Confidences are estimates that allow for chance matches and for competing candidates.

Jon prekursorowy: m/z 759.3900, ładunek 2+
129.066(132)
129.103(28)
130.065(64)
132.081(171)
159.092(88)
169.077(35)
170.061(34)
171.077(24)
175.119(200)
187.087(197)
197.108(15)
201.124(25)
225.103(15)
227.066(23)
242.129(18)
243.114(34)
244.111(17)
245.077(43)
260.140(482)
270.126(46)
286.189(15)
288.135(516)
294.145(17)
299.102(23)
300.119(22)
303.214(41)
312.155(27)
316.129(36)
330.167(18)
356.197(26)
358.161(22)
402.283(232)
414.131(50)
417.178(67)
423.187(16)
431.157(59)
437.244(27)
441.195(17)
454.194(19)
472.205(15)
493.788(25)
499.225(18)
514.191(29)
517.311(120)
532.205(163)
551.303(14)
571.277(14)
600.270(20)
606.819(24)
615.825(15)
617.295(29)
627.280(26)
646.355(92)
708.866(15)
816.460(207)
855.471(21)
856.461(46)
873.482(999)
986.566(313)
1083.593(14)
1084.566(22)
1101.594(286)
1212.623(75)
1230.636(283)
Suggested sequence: TWEDIGGLEDVKR
Probability: 0.90
Alternatives: none
Theoretical neutral mass: 1516.7522 Da
Backbone bonds with an ion: 11 of 12
Protein match: Transitional endoplasmic reticulum ATPase (VCP, P55072)
Protein positions: 475-487
Protein's organism: Homo sapiens
Interpreted peaks: y1 175.12; y2 303.21; y3 402.28; y4 517.31; y5 646.36; y7 816.46; y8 873.48; y8++ 437.24; y9 986.57; y9++ 493.79; y10 1101.59; y10++ 551.30; y11 1230.64; y11++ 615.83; y12++ 708.87; b2 288.14; b3 417.18; b4 532.21; y2-NH3 286.19; y8-H2O 855.47; y8-NH3 856.46; y10-NH3 1084.57; y11-H2O 1212.62; y11-H2O++ 606.82; b2-H2O 270.13; b4-H2O 514.19; b5-H2O 627.28; a2 260.14; internal ED-H2O 227.07; internal ED 245.08; internal WE 316.13; internal EDI 358.16; internal WED 431.16; Imm-W 159.09

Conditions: Sample species: Homo sapiens. Precursor fragmentation: HCD.